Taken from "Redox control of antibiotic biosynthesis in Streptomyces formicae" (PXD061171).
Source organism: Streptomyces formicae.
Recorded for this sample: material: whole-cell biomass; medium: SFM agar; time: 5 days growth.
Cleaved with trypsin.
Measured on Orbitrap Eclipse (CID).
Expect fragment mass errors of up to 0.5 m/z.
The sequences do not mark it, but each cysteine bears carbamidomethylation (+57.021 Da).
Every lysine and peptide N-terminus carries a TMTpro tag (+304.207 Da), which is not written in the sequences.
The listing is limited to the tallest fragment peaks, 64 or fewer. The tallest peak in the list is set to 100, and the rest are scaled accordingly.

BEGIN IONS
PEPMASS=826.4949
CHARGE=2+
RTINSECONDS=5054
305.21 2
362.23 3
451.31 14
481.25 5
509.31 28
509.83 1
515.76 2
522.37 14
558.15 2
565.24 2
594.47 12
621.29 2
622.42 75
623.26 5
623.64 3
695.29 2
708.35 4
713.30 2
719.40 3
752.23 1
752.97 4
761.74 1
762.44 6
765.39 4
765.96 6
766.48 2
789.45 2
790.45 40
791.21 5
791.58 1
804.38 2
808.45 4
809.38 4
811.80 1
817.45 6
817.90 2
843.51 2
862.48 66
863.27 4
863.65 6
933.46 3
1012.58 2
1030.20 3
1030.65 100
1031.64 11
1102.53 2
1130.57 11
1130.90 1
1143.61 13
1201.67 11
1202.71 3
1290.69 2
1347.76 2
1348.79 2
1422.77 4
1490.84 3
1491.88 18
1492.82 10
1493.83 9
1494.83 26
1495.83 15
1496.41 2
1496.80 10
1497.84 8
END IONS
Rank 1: GFLPAPGWAK
Chance of being right: 0.99
Modified residues: only the fixed ones | Chemical formula: C68[13C]14H124N14[15N]4O17 | Precursor mass error: +0.6 ppm | Bonds covered: 9 of 9 | From protein: Putative integral membrane protein (KY5_1290c, A0A291Q475) | Residues: 172-181 | Species: Streptomyces formicae | Observed mass: 1650.975 Da | Order taken from the database: none
Annotated peaks:
* 451.31 = y(1)+
* 522.37 = y(2)+
* 708.35 = y(3)+
* 765.39 = y(4)+
* 862.48 = y(5)+
* 933.46 = y(6)+
* 1030.65 = y(7)+
* 1143.61 = y(8)+
* 1290.69 = y(9)+
* 362.23 = b(1)+
* 509.31 = b(2)+
* 622.42 = b(3)+
* 719.40 = b(4)+
* 790.45 = b(5)+
* 1130.57 = b(8)+
* 1201.67 = b(9)+
* 481.25 = a(2)+
* 594.47 = a(3)+
* 762.44 = a(5)+
* 817.45 = prec-H2O++
* 623.26 = b(3)+ M+1
* 1031.64 = y(7)+ M+1
* 1202.71 = b(9)+ M+1